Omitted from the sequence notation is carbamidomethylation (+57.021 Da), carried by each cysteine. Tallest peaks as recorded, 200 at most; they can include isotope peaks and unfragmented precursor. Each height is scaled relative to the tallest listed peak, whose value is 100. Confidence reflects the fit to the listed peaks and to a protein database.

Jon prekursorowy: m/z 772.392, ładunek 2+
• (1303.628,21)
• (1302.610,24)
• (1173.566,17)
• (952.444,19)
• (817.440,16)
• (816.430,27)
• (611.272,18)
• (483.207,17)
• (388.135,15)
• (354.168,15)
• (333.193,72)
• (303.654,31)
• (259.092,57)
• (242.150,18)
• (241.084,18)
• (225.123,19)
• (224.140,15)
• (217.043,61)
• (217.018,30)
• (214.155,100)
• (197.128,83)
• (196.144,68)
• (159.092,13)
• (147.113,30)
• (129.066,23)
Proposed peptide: QIEEEVNQQIWK
Estimated probability: 90%
Modifications: none
Chemical formula: C68H106N18O23
Intensity explained: 60%
Backbone bonds with an ion: 5 of 11
Source protein: Alanine--tRNA ligase (alaS, Q8CWY0)
Protein positions: 614-625
Protein's organism: Streptococcus mutans
Precursor neutral mass: 1542.769 Da
Order not fixed by the main ion series: Q1-I2, E4-V6, N7-I10
Fragment annotation:
- 147.11: y1
- 333.19: y2
- 816.43: y6
- 1173.57: y9
- 1302.61: y10
- 242.15: b2
- 224.14: b2-H2O
- 225.12: b2-NH3
- 354.17: b3-NH3
- 483.21: b4-NH3
- 611.27: b5-H2O
- 952.44: b8-H2O
- 214.16: a2
- 259.09: internal EE
- 388.14: internal EEE
- 159.09: Imm-W
- 817.44: y6 isotope

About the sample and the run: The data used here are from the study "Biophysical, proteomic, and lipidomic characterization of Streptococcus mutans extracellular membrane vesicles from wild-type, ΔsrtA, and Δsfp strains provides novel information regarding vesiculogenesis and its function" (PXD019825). The biological material was derived from Streptococcus mutans serotype C. Sample conditions: material: cytoplasmic membrane; medium: Terleckyj defined medium; genotype: sfp deletion. For digestion, trypsin was used. Measurements were performed with Q Exactive HF as the instrument.